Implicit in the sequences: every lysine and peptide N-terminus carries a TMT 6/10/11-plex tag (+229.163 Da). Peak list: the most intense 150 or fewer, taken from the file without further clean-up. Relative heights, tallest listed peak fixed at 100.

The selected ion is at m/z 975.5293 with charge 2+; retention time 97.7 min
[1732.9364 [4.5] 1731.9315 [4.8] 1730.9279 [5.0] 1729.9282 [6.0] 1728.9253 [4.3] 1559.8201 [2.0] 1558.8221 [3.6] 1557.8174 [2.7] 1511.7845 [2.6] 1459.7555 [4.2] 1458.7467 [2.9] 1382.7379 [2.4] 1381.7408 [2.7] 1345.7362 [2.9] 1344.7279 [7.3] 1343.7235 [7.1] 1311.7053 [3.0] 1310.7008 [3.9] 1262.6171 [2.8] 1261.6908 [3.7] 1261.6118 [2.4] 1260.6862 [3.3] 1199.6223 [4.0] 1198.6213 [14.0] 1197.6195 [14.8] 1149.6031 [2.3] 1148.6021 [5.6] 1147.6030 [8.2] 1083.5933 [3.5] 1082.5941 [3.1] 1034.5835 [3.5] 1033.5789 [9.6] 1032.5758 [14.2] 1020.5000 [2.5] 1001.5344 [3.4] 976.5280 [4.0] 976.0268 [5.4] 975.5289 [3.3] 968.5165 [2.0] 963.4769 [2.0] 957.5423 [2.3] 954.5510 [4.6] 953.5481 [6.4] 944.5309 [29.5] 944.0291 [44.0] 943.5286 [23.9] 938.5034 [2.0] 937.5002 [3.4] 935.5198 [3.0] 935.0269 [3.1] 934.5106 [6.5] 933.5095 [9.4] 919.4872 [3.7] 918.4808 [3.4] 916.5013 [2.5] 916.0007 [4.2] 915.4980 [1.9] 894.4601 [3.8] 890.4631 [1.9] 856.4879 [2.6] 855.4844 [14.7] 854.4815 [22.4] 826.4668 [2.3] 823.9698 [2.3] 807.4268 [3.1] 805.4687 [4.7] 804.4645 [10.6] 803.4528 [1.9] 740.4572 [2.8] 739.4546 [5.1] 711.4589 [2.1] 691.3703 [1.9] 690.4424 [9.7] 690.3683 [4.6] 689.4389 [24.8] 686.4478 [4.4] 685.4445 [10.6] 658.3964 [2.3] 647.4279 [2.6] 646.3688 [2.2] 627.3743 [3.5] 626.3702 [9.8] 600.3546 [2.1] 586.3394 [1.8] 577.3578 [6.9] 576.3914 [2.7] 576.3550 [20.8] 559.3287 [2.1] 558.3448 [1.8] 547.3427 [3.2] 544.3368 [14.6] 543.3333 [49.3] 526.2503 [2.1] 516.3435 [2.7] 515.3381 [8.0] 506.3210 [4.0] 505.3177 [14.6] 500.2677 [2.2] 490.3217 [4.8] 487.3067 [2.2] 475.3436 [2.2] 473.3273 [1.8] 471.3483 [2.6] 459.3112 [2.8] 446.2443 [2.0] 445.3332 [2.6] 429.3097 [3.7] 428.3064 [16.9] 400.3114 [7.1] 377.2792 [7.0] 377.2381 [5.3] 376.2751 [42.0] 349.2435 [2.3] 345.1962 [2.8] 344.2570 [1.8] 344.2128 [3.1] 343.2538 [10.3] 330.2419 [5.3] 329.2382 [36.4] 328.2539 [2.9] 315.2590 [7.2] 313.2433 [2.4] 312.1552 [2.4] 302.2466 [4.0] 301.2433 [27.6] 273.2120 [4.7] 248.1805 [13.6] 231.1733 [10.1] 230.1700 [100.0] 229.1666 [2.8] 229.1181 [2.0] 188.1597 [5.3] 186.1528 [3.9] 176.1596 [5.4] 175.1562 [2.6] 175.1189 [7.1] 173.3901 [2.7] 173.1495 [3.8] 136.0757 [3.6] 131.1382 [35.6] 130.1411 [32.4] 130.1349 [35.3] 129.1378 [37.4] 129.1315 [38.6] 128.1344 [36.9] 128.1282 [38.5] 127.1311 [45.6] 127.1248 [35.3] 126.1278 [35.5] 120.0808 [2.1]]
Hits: {"VVDM(ox)IDVEDIAEK": "firm"}
Modifications: oxidation on M4; Chemical formula: C79[13C]8H146N16[15N]2O29S; Calculated mass: 1949.0433 Da; Share of listed intensity explained: 84%; Bond coverage: 12 of 12; Protein match: CDGSH iron-sulfur domain protein (Cisd, Q9VAM6); Residues whose order the peaks leave open: none
Fragment ions:
m/z 376.28: y1
m/z 505.32: y2
m/z 576.36: y3
m/z 689.44: y4
m/z 804.46: y5
m/z 933.51: y6
m/z 1032.58: y7
m/z 1147.60: y8
m/z 1260.69: y9
m/z 329.24: b1
m/z 428.31: b2
m/z 543.33: b3
m/z 690.37: b4
m/z 803.45: b5
m/z 918.48: b6
m/z 1261.61: b9
m/z 487.31: y2-18
m/z 558.34: y3-18
m/z 559.33: y3-17
m/z 915.50: y6-18
m/z 1343.72: y10-64
m/z 1458.75: y11-64
m/z 1557.82: y12-64
m/z 626.37: b4-64
m/z 739.45: b5-64
m/z 854.48: b6-64
m/z 953.55: b7-64
m/z 1082.59: b8-64
m/z 1197.62: b9-64
m/z 1310.70: b10-64
m/z 1381.74: b11-64
m/z 301.24: a1
m/z 400.31: a2
m/z 515.34: a3
m/z 943.53: prec-64^2
m/z 975.53: prec^2
m/z 230.17: tag ion
m/z 126.13: reporter ion
m/z 127.12: reporter ion
m/z 127.13: reporter ion
m/z 128.13: reporter ion
m/z 128.13: reporter ion
m/z 129.13: reporter ion
m/z 129.14: reporter ion
m/z 130.13: reporter ion
m/z 130.14: reporter ion
m/z 131.14: reporter ion
m/z 231.17: tag ion 13C
m/z 302.25: a1 13C
m/z 330.24: b1 13C
m/z 377.28: y1 13C
m/z 429.31: b2 13C
m/z 506.32: y2 13C
m/z 516.34: a3 13C
m/z 544.34: b3 13C
m/z 577.36: y3 13C
m/z 627.37: b4-64 13C
m/z 690.44: y4 13C
m/z 691.37: b4 13C
m/z 740.46: b5-64 13C
m/z 805.47: y5 13C
m/z 855.48: b6-64 13C
m/z 856.49: b6-64 13C2
m/z 919.49: b6 13C
m/z 934.51: y6 13C
m/z 935.52: y6 13C2
m/z 944.03: prec-64^2 13C
m/z 944.53: prec-64^2 13C2
m/z 954.55: b7-64 13C
m/z 976.03: prec^2 13C
m/z 976.53: prec^2 13C2
m/z 1033.58: y7 13C
m/z 1034.58: y7 13C2
m/z 1083.59: b8-64 13C
m/z 1148.60: y8 13C
m/z 1149.60: y8 13C2
m/z 1198.62: b9-64 13C
m/z 1199.62: b9-64 13C2
m/z 1261.69: y9 13C
m/z 1262.62: b9 13C
m/z 1311.71: b10-64 13C
m/z 1344.73: y10-64 13C
m/z 1345.74: y10-64 13C2
m/z 1382.74: b11-64 13C
m/z 1459.76: y11-64 13C
m/z 1558.82: y12-64 13C
m/z 1559.82: y12-64 13C2

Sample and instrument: Sample from Drosophila melanogaster. Experimental condition: run type: fraction series; strain: w1118; material: thorax (skeletal muscle), male; mixed conditions: age 1 week and 8 weeks; fraction: 9. The protein sample was treated with trypsin for digestion. Precursors were fragmented using HCD; instrument: Orbitrap Fusion.